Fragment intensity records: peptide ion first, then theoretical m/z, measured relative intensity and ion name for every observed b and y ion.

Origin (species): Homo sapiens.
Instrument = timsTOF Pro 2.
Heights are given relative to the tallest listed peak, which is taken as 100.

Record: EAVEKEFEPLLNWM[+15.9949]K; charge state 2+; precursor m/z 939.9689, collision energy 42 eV
294.148 100 y2
429.198 16 b4
480.228 8 y3
557.293 18 b5
594.270 50 y4
686.336 28 b6
707.354 9 y5
833.404 39 b7
917.491 45 y7
962.447 8 b8
1046.534 17 y8
1193.602 28 y9
1322.645 29 y10
1450.740 8 y11
1579.782 10 y12

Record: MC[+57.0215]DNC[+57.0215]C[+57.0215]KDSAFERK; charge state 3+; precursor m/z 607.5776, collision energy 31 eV
303.214 14 y2
369.201 32 y6^2
432.257 62 y3
490.762 96 y8^2
521.148 68 b4
542.669 62 b8^2
570.777 17 y9^2
579.325 68 y4
650.362 18 y5
650.792 68 y10^2
707.814 42 y11^2
737.394 31 y6
765.327 100 y12^2
845.343 85 y13^2
852.421 54 y7
980.516 15 y8
1140.547 29 y9

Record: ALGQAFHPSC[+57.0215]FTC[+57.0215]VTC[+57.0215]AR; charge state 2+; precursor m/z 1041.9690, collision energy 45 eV
507.234 23 y4
725.373 98 b7
1014.450 27 y8
1261.512 50 y10
1317.604 27 b12
1358.565 64 y11
1477.635 100 b13
1495.624 23 y12

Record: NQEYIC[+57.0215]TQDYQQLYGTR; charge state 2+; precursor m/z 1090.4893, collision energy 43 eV
243.109 75 b2
333.188 97 y3
372.151 62 b3
496.251 33 y4
535.215 77 b4
609.336 49 y5
648.299 49 b5
737.394 15 y6
808.329 67 b6
865.453 30 y7
909.377 100 b7
1028.516 29 y8
1143.543 33 y9
1152.463 30 b9
1271.601 14 y10
1372.649 16 y11
1532.680 15 y12
1645.764 30 y13
1684.727 14 b13

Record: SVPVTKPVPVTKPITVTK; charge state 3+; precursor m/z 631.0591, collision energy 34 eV
284.160 20 b3
329.710 98 y6^2
347.229 91 y3
444.282 35 y8^2
448.277 60 y4
542.342 80 y10^2
561.361 15 y5
591.876 15 y11^2
640.403 100 y12^2
658.413 97 y6
704.450 48 y13^2
786.508 46 y7
822.508 17 b16^2
853.035 85 y16^2
887.556 69 y8
986.624 71 y9
1083.677 17 y10
1279.798 68 y12

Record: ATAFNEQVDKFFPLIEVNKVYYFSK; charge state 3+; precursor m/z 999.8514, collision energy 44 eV
381.213 73 y3
505.241 46 b5
524.777 29 y8^2
552.770 23 b10^2
574.311 48 y9^2
638.832 75 y10^2
699.838 94 b12^2
806.408 21 y6
975.504 19 b17^2
1069.072 100 y17^2
1104.532 46 b10
1118.606 23 y18^2
1147.615 94 y9
1247.157 75 y20^2
1276.657 21 y10
1309.171 50 b22^2
1389.741 23 y11
1398.669 19 b12

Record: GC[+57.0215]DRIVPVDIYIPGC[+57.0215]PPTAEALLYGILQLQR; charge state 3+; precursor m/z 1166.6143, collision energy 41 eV
416.262 33 y3
495.790 54 y8^2
544.320 46 y4
563.290 22 b10^2
644.821 100 b11^2
701.340 56 b6
701.363 76 b12^2
827.510 56 y7
858.416 12 b15^2
892.009 38 y16^2
990.573 39 y8
1012.488 40 b9
1049.062 66 y19^2
1103.657 26 y9
1105.604 49 y20^2
1198.093 25 b22^2
1243.677 12 y22^2
1254.635 12 b23^2
1287.778 23 y11
1288.635 23 b11
1336.167 23 b24^2
1401.719 28 b12
1416.821 35 y12
1421.219 11 b26^2
1555.794 41 b14

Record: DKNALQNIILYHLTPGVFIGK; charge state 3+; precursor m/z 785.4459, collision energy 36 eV
244.129 25 b2
317.218 29 y3
358.172 52 b3
392.701 98 b7^2
429.209 23 b4
449.243 100 b8^2
464.287 35 y4
505.785 24 b9^2
534.814 44 y10^2
542.293 25 b5
562.327 35 b10^2
563.355 28 y5
616.345 21 y11^2
620.377 22 y6
670.352 41 b6
672.887 67 y12^2
712.388 57 b12^2
717.429 68 y7
729.429 11 y13^2
768.930 48 b13^2
784.395 31 b7
818.477 76 y8
819.454 90 b14^2
842.993 25 y15^2
896.491 58 b16^2
897.479 10 b8
907.022 11 y16^2
931.561 41 y9
946.025 38 b17^2
963.564 41 y17^2
999.083 28 y18^2
1010.563 24 b9
1019.560 76 b18^2
1056.104 27 y19^2
1068.620 25 y10
1076.102 46 b19^2
1104.612 50 b20^2
1123.647 22 b10
1231.683 50 y11
1286.710 11 b11
1344.767 22 y12
1457.851 39 y13

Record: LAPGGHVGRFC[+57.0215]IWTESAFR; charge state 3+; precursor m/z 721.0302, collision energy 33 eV
448.717 62 y7^2
480.257 73 y4
609.299 17 y5
632.352 16 b7
710.347 65 y6
765.370 100 y12^2
814.904 86 y13^2
883.433 83 y14^2
896.426 32 y7
988.981 60 y17^2
1024.500 43 y18^2
1169.541 49 y9